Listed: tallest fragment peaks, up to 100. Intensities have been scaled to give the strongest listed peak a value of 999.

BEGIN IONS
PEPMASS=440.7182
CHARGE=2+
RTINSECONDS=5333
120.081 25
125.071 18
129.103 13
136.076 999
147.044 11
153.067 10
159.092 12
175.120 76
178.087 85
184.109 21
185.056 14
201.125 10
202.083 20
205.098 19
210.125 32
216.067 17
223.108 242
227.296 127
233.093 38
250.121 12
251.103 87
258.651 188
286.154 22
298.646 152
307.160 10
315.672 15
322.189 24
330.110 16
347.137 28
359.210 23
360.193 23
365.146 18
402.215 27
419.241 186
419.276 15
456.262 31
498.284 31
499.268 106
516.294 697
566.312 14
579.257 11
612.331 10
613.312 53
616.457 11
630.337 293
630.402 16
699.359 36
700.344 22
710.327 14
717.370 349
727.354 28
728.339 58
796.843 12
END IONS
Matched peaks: 175.120 y1 +R; 322.189 y2 +F; 419.241 y3 +P; 516.294 y4 +P; 258.651 y4++; 630.337 y5 +N; 315.672 y5++; 717.370 y6 +S; 251.103 b2 +YS; 365.146 b3 +N; 402.215 y3-NH3; 498.284 y4-H2O; 499.268 y4-NH3; 613.312 y5-NH3; 307.160 y5-NH3++; 699.359 y6-H2O; 700.344 y6-NH3; 233.093 b2-H2O; 347.137 b3-H2O; 223.108 a2; 202.083 internal SN; 120.081 imm. F; 136.076 imm. Y
Proposed sequence: YSNPPFR - secure
Calculated monoisotopic mass: 879.4239 Da; Precursor error: -2.3 ppm; Matched intensity: 81%; Cleavage: one end was not made by the enzyme

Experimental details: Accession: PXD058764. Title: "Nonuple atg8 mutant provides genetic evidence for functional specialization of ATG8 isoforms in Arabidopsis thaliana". Species of origin: Arabidopsis thaliana. Conditions of this sample: strain: Col-0; material: seedlings, 7-day-old; extract: streptavidin pull-down of biotinylated proteins, on-bead trypsin digest. The digesting enzyme was trypsin. Precursors were fragmented using HCD; instrument: Orbitrap Exploris 480.